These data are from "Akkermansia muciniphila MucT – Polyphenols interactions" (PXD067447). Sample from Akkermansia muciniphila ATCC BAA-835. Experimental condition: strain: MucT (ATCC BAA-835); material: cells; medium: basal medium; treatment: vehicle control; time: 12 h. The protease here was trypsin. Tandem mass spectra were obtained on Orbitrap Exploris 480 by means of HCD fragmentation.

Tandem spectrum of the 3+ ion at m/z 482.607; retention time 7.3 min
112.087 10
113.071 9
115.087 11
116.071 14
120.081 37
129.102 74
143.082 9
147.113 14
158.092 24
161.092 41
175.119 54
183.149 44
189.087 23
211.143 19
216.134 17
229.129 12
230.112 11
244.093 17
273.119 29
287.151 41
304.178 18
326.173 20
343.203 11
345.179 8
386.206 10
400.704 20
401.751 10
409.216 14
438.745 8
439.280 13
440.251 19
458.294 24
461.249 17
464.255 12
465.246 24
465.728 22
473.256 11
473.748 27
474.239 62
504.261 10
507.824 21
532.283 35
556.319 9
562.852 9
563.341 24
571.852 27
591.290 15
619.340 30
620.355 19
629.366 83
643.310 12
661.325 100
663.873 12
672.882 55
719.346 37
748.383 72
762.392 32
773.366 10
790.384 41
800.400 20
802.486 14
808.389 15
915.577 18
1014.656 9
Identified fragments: 147.11 y(1) +K, 802.49 y(7), 401.75 y(7)²⁺, 915.58 y(8) +L, 458.29 y(8)²⁺, 1014.66 y(9) +V, 507.82 y(9)²⁺, 571.85 y(10)²⁺ +Q, 629.37 y(11)²⁺ +D, 672.88 y(12)²⁺ +S, 189.09 b(2) +TS, 129.10 y(1)-H2O, 562.85 y(10)-H2O²⁺, 563.34 y(10)-NH3²⁺, 620.36 y(11)-H2O²⁺, 663.87 y(12)-H2O²⁺, 161.09 a(2), 112.09 immonium R-NH3
Candidate: TSDQVLADRGKKK
Chance of being right: 0.99
Formula: C60H108N20O21; Monoisotopic mass: 1444.7998 Da; Bonds covered: 7 of 12; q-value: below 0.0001; From protein: Small ribosomal subunit protein uS5 (rpsE, B2UQM7); Position in protein: 145-157; Protein's organism: Akkermansia muciniphila; Order not fixed by the main ion series: A7-K12
Likely co-fragmented peptide: FREASQAR/2 at m/z 482.75, with 175.12 y(1), 304.18 b(2), 461.25 y(4), 532.28 y(5), 591.29 b(5), 661.33 y(6), 719.35 b(6), 790.38 b(7)